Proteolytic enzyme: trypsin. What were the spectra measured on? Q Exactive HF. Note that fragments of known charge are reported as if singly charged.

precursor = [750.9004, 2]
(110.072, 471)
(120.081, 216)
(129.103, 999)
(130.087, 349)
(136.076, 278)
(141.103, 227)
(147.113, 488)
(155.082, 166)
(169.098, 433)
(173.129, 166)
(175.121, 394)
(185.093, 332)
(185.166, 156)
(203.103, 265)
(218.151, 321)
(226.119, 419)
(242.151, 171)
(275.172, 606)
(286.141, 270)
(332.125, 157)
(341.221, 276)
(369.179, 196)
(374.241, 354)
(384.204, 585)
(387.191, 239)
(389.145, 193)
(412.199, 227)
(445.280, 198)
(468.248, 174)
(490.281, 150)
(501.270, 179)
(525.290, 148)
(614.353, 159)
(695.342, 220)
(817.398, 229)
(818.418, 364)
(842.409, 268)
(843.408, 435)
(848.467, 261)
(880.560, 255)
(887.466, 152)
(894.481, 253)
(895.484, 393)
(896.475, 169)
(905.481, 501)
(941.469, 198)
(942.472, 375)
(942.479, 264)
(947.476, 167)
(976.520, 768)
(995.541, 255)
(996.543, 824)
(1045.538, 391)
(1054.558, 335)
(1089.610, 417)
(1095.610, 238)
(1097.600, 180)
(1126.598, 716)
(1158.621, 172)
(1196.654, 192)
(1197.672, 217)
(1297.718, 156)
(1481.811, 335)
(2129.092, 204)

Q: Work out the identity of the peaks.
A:
147.113	y1
218.151	y2
501.270	y5
614.353	y6
848.467	y8
905.481	y9
976.520	y10
1089.610	y11
169.098	b2
226.119	b3
412.199	b4
525.290	b5
129.103	y1-H2O
130.087	y1-NH3
141.103	a2
384.204	a4
242.151	int LAG
110.072	immonium H

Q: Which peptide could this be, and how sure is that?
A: PAGWLAGPHLGPEAK (99%)

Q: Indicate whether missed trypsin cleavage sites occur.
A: Count: 0.

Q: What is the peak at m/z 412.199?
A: Identity of m/z 412.199: b4 - the first 4 residues (PAGW), charge 1+.